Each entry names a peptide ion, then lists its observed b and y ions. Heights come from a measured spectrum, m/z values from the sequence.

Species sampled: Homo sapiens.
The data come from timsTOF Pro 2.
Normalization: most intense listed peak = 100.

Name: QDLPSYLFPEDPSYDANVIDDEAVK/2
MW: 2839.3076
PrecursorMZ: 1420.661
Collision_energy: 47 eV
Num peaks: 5
561.288 62 y5
676.315 38 y6
817.409 100 b7
964.477 35 b8
1305.600 11 b11

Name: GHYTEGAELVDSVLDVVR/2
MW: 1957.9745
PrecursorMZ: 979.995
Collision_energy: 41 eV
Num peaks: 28
195.088 68 b2
274.187 80 y2
358.151 100 b3
373.256 72 y3
459.199 64 b4
488.283 48 y4
588.241 86 b5
601.367 46 y5
645.263 57 b6
700.435 25 y6
716.300 90 b7
787.467 65 y7
845.342 54 b8
902.494 71 y8
958.427 87 b9
1001.563 94 y9
1057.495 26 b10
1114.647 44 y10
1172.522 45 b11
1243.689 29 y11
1259.554 8 b12
1314.726 43 y12
1358.622 34 b13
1371.748 38 y13
1471.706 15 b14
1500.790 34 y14
1586.733 30 b15
1601.838 33 y15

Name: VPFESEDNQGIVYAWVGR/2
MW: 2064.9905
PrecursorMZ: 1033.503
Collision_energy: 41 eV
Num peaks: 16
344.197 63 b3
473.239 69 b4
517.288 93 y4
560.271 59 b5
588.325 76 y5
689.314 28 b6
751.389 55 y6
804.341 100 b7
850.457 85 y7
918.384 87 b8
1020.562 58 y9
1046.443 68 b9
1216.548 27 b11
1315.616 70 b12
1478.680 76 b13
1593.766 72 y14

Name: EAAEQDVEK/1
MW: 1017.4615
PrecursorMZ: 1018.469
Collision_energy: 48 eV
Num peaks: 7
401.167 69 b4
490.251 37 y4
618.309 73 y5
644.252 100 b6
743.321 91 b7
747.352 67 y6
872.363 82 b8

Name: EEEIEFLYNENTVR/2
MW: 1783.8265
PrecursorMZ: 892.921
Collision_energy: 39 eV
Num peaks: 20
259.092 22 b2
274.187 23 y2
375.235 18 y3
388.135 68 b3
489.278 13 y4
501.219 55 b4
618.321 21 y5
630.262 35 b5
732.363 50 y6
777.330 46 b6
890.414 42 b7
895.427 100 y7
1008.511 30 y8
1053.478 7 b8
1155.579 45 y9
1167.520 6 b9
1284.622 30 y10
1296.563 18 b10
1397.706 3 y11
1526.749 6 y12

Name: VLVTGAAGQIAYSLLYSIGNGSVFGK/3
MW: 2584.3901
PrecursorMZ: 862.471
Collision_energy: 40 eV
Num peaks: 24
312.228 31 b3
413.276 65 b4
439.740 64 y9^2+
450.271 54 y4
537.303 62 y5
541.334 24 b6
594.325 100 y6
612.372 56 b7
669.393 50 b8
708.367 38 y7
765.389 99 y8
797.452 24 b9
878.473 18 y9
894.980 66 y17^2+
910.536 55 b10
965.505 31 y10
981.573 8 b11
1128.568 17 y11
1144.636 35 b12
1231.668 11 b13
1241.652 49 y12
1441.769 24 y14
1457.836 8 b15
1675.869 28 y16

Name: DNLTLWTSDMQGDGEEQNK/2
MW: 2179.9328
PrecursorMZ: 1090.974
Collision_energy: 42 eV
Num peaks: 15
389.214 47 y3
444.209 95 b4
518.257 65 y4
557.293 67 b5
647.299 65 y5
704.321 50 y6
743.372 33 b6
819.348 65 y7
844.420 27 b7
876.369 21 y8
931.452 100 b8
1004.428 49 y9
1046.479 79 b9
1337.527 66 y12
1438.575 50 y13

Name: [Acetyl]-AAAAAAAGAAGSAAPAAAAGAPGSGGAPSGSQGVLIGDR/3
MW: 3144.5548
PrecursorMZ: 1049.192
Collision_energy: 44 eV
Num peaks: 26
327.166 40 b4
347.167 26 y3
398.203 50 b5
469.241 62 b6
540.278 47 b7
593.315 40 y12^2+
597.299 39 b8
628.833 39 y13^2+
668.336 31 b9
672.404 57 y6
739.373 64 b10
796.395 18 b11
806.408 87 y18^2+
883.427 29 b12
1001.537 38 y10
1025.501 31 b14
1061.038 38 y25^2+
1088.569 37 y11
1096.556 47 y26^2+
1132.075 50 y27^2+
1175.591 59 y28^2+
1185.622 35 y12
1204.102 100 y29^2+
1239.620 38 y30^2+
1303.650 28 y32^2+
1611.808 36 y18

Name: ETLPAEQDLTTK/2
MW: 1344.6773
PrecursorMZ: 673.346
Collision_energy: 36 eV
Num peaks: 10
248.160 40 y2
349.208 22 y3
441.234 22 b4
462.292 8 y4
577.319 25 y5
705.378 24 y6
834.420 48 y7
905.457 46 y8
1002.510 100 y9
1115.594 17 y10

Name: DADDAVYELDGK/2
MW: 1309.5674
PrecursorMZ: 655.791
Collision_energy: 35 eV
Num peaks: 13
302.098 41 b3
319.161 28 y3
417.125 57 b4
432.245 52 y4
488.162 72 b5
561.288 42 y5
587.231 61 b6
724.351 100 y6
823.420 66 y7
879.337 35 b8
894.457 79 y8
1009.484 7 y9
1124.511 33 y10

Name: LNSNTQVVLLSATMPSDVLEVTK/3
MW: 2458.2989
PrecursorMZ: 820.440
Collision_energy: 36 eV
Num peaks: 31
228.134 14 b2
248.160 7 y2
315.166 5 b3
347.229 23 y3
476.271 27 y4
494.271 34 y9^2+
530.257 11 b5
559.792 11 y10^2+
589.356 13 y5
610.316 7 y11^2+
645.834 12 y12^2+
658.315 20 b6
688.424 5 y6
745.892 14 y14^2+
757.384 16 b7
803.451 11 y7
851.968 12 y16^2+
856.452 27 b8
890.483 15 y8
969.536 34 b9
987.536 100 y9
1082.620 12 b10
1116.593 5 y21^2+
1118.576 11 y10
1169.652 8 b11
1219.624 15 y11
1240.690 6 b12
1290.661 3 y12
1341.737 3 b13
1377.693 8 y13
1490.777 4 y14